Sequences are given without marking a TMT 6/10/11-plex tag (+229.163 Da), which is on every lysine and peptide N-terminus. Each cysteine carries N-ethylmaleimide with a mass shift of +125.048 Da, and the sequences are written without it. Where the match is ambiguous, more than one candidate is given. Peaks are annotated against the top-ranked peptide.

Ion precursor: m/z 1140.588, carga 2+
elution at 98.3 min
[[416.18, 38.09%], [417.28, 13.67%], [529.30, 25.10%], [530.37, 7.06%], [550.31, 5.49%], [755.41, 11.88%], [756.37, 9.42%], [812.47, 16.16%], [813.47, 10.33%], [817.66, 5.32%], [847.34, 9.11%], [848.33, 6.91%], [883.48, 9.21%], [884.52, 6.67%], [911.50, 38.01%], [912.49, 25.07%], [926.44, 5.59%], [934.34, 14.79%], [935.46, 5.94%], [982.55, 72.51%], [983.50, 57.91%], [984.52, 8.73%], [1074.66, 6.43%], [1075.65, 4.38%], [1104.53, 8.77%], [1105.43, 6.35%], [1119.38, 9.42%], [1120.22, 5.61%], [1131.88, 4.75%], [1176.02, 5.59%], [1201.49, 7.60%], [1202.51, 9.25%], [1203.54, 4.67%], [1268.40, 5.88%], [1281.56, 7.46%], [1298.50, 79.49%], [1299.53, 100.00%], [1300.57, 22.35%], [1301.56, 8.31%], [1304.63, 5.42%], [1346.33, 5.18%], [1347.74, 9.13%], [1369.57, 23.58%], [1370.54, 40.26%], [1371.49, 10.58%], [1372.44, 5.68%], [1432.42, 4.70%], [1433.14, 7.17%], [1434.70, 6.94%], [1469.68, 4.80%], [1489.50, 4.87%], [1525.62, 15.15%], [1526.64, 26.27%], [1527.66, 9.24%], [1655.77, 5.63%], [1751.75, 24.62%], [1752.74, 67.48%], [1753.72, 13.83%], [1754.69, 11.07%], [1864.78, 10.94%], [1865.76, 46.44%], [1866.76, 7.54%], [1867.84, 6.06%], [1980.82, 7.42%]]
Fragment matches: 550.31 (y3 +FCR), 847.34 (y6 +PAE), 934.34 (y7 +S), 1104.53 (y9 +GL), 1201.49 (y10 +P), 1298.50 (y11 +P), 1369.57 (y12 +A), 1525.62 (y14 +GV), 1751.75 (y16 +PE), 1864.78 (y17 +L), 416.18 (b2 +AD), 529.30 (b3 +L), 755.41 (b5 +PE), 812.47 (b6 +G), 911.50 (b7 +V), 982.55 (b8 +A), 1281.56 (y11-NH3), 883.48 (a7), 417.28 (b2+i), 530.37 (b3+i), 813.47 (b6+i), 912.49 (b7+i), 935.46 (y7+i), 983.50 (b8+i), 1105.43 (y9+i)
Interpretation: ADLPEGVAPPGLSPAEFCR (99%)
Modified residues: only the fixed ones; Formula: C99[13C]4H159N24[15N]O31S; Monoisotopic mass: 2279.1459 Da; Matched intensity: 50%; Cleavages seen: 11 of 18; Neutral mass: 2279.161 Da; Residues whose order the peaks leave open: A1-D2, P4-E5, G11-L12, P14-E16, F17-R19

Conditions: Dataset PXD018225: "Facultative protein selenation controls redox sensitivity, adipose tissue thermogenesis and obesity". Source organism: Mus musculus. Proteolysis: trypsin. Spectra from LTQ Orbitrap Velos, fragmentation method CID. Fragment tolerance: 0.5 m/z.